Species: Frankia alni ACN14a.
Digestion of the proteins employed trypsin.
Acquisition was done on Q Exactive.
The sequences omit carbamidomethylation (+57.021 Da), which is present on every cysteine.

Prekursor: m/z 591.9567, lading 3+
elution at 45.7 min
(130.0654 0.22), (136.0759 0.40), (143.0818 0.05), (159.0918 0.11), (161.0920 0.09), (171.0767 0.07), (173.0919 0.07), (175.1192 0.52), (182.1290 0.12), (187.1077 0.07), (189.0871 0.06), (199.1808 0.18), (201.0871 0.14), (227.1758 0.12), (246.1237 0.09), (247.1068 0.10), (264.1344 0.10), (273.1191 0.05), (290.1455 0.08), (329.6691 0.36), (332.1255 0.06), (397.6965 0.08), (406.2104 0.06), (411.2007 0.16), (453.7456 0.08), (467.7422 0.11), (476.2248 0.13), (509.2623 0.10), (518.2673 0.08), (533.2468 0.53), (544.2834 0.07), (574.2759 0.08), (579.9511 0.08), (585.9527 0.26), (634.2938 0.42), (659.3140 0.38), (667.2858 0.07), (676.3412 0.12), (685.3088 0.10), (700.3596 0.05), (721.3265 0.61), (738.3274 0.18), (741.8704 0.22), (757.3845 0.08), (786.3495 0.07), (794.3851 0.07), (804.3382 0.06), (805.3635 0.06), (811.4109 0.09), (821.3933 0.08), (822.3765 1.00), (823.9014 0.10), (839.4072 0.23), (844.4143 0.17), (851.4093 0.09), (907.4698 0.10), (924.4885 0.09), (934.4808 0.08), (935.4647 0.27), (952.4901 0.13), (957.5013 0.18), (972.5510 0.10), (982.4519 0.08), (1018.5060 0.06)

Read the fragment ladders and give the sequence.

Converting the precursor at m/z 591.9567 (3+) to neutral mass gives 1772.848 Da.

The y ions, taken from the C-terminus, build up from water plus a proton (19.018):
y1 175.1192: +156.1014 = R
y2 290.1455: +115.0263 = D
y3 476.2248: +186.0793 = W
y4 533.2468: +57.0220 = G
y5 634.2938: +101.0470 = T
y6 721.3265: +87.0327 = S
y7 822.3765: +101.0500 = T
y8 935.4647: +113.0882 = L/I
End of the y ladder to MH+: 838.39 = a gap, left open

From the N-terminus, the b series, with one proton (1.007) as its origin:
b 676.3412: +675.3339 = a gap, left open
b 839.4072: +163.0660 = Y
b 952.4901: +113.0829 = L/I

That gives [675.3339 Da]YLTSTGWDR; these steps do not settle the rest. L is written for L/I.

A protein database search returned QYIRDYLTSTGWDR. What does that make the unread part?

675.3339: QYIRD, 675.334 by calculation
Its calculated mass is 1772.848 Da, and the precursor gives 1772.848.

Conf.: 0.99
Identified fragments:
136.0759	immonium Y
159.0918	immonium W
161.0920	TS-CO internal
171.0767	TS-H2O internal
175.1192	y1
189.0871	TS internal
264.1344	a2
273.1191	y2-NH3
290.1455	y2
329.6691	b5-H2O^2+
411.2007	b6-H2O^2+
467.7422	b7-H2O^2+
476.2248	y3
518.2673	b8-H2O^2+
533.2468	y4
544.2834	b4-NH3
585.9527	prec-H2O^3+
634.2938	y5
659.3140	b5-NH3
676.3412	b5
721.3265	y6
741.8704	y12^2+
811.4109	a6
821.3933	b6-H2O
822.3765	y7
839.4072	b6
924.4885	a7
934.4808	b7-H2O
935.4647	y8
952.4901	b7